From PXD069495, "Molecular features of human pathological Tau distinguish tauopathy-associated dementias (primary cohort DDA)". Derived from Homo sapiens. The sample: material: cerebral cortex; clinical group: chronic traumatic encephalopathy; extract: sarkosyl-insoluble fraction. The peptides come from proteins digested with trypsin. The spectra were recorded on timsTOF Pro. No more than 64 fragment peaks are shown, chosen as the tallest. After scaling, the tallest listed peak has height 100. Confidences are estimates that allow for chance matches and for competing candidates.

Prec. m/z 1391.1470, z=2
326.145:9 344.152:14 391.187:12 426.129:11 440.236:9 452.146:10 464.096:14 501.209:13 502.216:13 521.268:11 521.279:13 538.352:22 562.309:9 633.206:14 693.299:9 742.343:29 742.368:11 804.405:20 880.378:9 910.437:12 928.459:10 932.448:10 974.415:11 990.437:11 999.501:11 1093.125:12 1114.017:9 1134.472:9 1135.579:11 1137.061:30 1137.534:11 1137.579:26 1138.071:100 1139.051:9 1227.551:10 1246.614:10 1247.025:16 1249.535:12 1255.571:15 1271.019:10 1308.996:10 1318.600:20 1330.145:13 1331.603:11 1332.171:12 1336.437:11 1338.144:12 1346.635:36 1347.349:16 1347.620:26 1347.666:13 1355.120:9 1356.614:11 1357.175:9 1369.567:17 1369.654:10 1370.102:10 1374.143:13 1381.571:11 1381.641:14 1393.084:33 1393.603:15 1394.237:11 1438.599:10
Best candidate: AYHEQLSVAEITNAC[+71.0371]FEPAN[+0.9840]QM[+15.9949]VK
ID confidence: 45%
Explained peaks: 521.279 y4+, 804.405 y7+ +PAN[+0.9840], 501.209 b4+, 742.343 b6+ +QL, 928.459 b8+ +SV, 999.501 b9+ +A, 1346.635 y23-H2O++, 910.437 b8-H2O+